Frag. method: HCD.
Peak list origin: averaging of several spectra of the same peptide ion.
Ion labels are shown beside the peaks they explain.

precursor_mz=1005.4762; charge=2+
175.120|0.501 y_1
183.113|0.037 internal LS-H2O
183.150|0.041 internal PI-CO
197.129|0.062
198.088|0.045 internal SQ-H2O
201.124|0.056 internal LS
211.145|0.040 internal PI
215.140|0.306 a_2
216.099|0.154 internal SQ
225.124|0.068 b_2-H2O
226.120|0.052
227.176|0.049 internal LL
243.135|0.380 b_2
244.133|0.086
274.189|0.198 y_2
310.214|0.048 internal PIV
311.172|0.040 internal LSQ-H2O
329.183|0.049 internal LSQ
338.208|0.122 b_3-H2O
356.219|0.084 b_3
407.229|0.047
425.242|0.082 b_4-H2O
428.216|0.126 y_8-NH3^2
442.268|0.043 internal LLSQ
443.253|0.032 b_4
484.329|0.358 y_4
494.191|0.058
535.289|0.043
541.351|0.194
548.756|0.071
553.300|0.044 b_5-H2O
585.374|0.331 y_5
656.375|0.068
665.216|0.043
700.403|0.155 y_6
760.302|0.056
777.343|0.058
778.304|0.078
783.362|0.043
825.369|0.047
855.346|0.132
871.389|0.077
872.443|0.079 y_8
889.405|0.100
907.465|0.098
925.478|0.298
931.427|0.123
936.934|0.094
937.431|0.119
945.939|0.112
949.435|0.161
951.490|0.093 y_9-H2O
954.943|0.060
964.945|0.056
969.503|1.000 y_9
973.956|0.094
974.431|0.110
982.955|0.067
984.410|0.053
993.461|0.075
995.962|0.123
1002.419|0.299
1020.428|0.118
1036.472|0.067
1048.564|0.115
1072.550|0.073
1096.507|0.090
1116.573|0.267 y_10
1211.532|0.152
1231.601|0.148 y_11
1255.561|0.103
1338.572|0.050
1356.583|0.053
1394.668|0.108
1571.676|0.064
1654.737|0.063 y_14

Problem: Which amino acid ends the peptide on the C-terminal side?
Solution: Arginine, written R.

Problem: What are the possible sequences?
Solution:
1. ELLSQY(no2)DFPGDDTPIVR (prob. 99%)

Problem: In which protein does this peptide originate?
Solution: Elongation factor Tu 2 (tufB, P0CE48), residues 156 to 172; the same sequence is also encoded elsewhere (other genes: 1).

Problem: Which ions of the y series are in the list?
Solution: y1, y2, y4, y5, y6, y8, y9, y10, y11 and y14.

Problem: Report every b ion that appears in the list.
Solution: b2, b3 and b4.

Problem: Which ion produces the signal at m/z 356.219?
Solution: Identity of m/z 356.219: b_3 - the first 3 residues (ELL), charge 1+.